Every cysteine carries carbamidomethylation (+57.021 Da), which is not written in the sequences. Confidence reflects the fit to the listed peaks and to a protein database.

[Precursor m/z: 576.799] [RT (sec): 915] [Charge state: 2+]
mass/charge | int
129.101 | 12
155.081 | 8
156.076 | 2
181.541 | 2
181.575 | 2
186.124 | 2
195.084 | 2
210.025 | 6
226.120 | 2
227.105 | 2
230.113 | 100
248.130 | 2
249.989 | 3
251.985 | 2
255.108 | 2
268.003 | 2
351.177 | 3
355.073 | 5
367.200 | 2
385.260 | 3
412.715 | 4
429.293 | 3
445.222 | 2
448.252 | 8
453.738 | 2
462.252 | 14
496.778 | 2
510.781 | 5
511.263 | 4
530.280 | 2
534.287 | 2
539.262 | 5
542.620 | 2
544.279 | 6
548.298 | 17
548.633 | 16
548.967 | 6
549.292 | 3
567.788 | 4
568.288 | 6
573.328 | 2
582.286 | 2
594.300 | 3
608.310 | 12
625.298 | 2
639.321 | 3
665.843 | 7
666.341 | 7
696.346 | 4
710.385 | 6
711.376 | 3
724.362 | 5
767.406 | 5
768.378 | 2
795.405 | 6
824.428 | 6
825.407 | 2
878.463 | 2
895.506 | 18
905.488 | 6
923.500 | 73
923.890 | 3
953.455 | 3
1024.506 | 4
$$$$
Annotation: y3 +PGG (230.11), y11 (953.46), y12 +A (1024.51), b4 (385.26), b6 +GM (573.33), b7 +H (710.39), b8 +G (767.41), b9 +G (824.43), b9++ (412.72), b10 +V (923.50), b10++ (462.25), b11++ +P (510.78), b10-H2O (905.49), b10-NH3++ (453.74), b12-H2O++ (530.28), a10 (895.51), prec-NH3++ (568.29), GK internal (186.12)
Candidates:
- KAGKGMHGGVPGG: high, 99%
Modifications: none; Elemental formula: C48H81N17O14S; Backbone bonds with an ion: 9 of 12; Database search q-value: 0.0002; From protein: Extracellular glycoprotein lacritin (LACRT, Q9GZZ8); Organism: Homo sapiens; Observed mass: 1151.583 Da; Order not shown by the fragments: G3-K4, G5-M6

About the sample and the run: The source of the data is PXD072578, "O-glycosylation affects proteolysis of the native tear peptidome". Organism(s): Homo sapiens. Sample conditions: material: tear fluid; extract: endogenous peptides (10 kDa filtrate). The workflow contained no protease digestion step. The spectra come from Orbitrap Eclipse, and fragmentation was by HCD.